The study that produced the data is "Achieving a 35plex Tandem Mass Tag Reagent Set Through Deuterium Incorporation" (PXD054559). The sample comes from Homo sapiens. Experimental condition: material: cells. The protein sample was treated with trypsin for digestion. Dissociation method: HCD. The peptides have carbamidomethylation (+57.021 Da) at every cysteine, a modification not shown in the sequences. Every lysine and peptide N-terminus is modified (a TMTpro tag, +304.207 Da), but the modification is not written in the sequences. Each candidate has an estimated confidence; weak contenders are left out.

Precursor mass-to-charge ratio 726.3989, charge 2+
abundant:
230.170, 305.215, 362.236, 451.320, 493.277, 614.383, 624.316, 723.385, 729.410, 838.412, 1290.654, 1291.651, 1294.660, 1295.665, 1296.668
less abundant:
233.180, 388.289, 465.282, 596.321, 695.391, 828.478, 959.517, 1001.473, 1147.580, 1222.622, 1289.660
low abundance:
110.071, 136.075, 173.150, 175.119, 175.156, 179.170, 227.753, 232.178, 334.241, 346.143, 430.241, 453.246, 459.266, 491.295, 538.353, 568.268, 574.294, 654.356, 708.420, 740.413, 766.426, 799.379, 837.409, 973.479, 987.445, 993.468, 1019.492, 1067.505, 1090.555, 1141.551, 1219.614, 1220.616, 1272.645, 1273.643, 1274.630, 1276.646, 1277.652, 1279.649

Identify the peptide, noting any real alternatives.
* GMMVDYK - 99%

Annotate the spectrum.
136.075 [Y immonium] | 305.215 [cleaved tag] | 334.241 [a1] | 346.143 [int. MVD] | 362.236 [b1] | 451.320 [y1] | 465.282 [a2] | 493.277 [b2] | 596.321 [a3] | 614.383 [y2] | 624.316 [b3] | 695.391 [a4] | 723.385 [b4] | 729.410 [y3] | 828.478 [y4] | 838.412 [b5] | 959.517 [y5] | 973.479 [a6] | 1001.473 [b6] | 1090.555 [y6]

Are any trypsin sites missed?
Missed cleavages: none.